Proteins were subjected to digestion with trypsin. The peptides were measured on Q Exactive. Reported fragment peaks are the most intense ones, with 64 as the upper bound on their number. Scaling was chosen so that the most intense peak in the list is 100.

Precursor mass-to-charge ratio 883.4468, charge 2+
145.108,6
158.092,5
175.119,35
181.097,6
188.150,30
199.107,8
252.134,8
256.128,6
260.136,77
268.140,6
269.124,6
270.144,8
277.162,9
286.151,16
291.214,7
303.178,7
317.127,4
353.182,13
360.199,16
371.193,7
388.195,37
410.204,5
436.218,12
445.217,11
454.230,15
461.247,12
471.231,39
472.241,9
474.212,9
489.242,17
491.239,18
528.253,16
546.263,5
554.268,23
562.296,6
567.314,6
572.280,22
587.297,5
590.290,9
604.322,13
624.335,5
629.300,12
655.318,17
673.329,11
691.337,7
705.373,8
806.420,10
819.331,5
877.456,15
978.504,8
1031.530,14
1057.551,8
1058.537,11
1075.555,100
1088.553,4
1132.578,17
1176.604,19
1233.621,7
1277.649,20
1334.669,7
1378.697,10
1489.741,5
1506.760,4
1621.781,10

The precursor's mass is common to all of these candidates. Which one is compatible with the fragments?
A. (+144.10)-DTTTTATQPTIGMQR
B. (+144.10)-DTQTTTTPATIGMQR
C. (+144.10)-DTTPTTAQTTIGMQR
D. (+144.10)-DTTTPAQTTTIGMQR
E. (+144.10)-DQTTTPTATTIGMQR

(+144.10)-DQTTTPTATTIGMQR (E).

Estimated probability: 99%
What each peak is: 175.119: y1, 303.178: y2, 491.239: y4, 604.322: y5, 705.373: y6, 806.420: y7, 877.456: y8, 978.504: y9, 1075.555: y10, 1176.604: y11, 1277.649: y12, 1378.697: y13, 1506.760: y14, 260.136: b1, 388.195: b2, 489.242: b3, 590.290: b4, 691.337: b5, 158.092: y1-NH3, 286.151: y2-NH3, 474.212: y4-NH3, 587.297: y5-NH3, 1057.551: y10-H2O, 1058.537: y10-NH3, 1489.741: y14-NH3, 471.231: b3-H2O, 572.280: b4-H2O, 673.329: b5-H2O, 360.199: a2, 461.247: a3, 562.296: a4, 181.097: internal-TP-H2O, 199.107: internal-TP, 252.134: internal-PTA-H2O, 270.144: internal-PTA, 317.127: internal-GMQ, 371.193: internal-TPTA, 472.241: internal-PTATT, 145.108: cleaved tag